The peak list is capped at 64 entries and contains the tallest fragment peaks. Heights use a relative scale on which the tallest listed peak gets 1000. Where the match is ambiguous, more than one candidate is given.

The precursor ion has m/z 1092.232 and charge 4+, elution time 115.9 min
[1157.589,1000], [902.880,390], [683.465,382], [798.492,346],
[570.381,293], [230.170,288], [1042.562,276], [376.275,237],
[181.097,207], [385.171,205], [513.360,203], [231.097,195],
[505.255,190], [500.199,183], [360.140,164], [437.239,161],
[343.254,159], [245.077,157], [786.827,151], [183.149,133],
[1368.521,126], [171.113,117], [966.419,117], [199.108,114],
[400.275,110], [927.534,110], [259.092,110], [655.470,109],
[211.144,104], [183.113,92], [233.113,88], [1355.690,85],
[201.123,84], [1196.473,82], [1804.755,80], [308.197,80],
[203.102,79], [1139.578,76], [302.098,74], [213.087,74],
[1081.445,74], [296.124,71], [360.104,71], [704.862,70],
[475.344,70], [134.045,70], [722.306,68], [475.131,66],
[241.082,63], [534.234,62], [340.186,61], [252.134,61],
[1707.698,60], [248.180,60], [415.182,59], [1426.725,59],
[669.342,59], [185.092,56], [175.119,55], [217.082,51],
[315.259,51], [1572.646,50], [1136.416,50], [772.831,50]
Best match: [+229.1629]-LGLGIDEDDPTADDSSAAVTEEMPPLEGDDDTSRMEEVD, 99%
Mods: a TMT 6/10/11-plex tag on the N-terminus
Molecular formula: C175[13C]4H282N43[15N]O78S2
Calculated monoisotopic mass: 4364.8999 Da
Intensity explained: 85%
Residues whose order the peaks leave open: P10-T11, D13-M23, P25-E27, G28-D29, T32-E37
Matched peaks: y1 134.045; y2 233.113; y8 966.419; y9 1081.445; y10 1196.473; y12 1368.521; y15 1707.698; y16 1804.755; y16^2 902.880; b1 343.254; b2 400.275; b3 513.360; b4 570.381; b5 683.465; b6 798.492; b7 927.534; b8 1042.562; b9 1157.589; b11 1355.690; b12 1426.725; b9-18 1139.578; a1 315.259; a5 655.470; internal-GL 171.113; internal-PT-18 181.097; internal-VT-18 183.113; internal-PL-28 183.149; internal-DP-28 185.092; internal-PT 199.108; internal-VT 201.123; internal-TE-28 203.102; internal-PL 211.144; internal-DP 213.087; internal-DT 217.082; internal-TE 231.097; internal-EE-18 241.082; internal-DE 245.077; internal-EE 259.092; internal-ADD 302.098; internal-PPL 308.197; internal-PLE 340.186; internal-DED 360.104; internal-TEE 360.140; internal-DPTA 385.171; internal-GIDE 415.182; internal-PPLE 437.239; internal-DEDD 475.131; internal-PTADD 500.199; tag ion 230.170

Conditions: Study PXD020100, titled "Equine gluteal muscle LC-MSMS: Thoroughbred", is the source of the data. Taxon: Equus caballus. Proteolytic enzyme: trypsin. Instrument of acquisition: Q Exactive HF.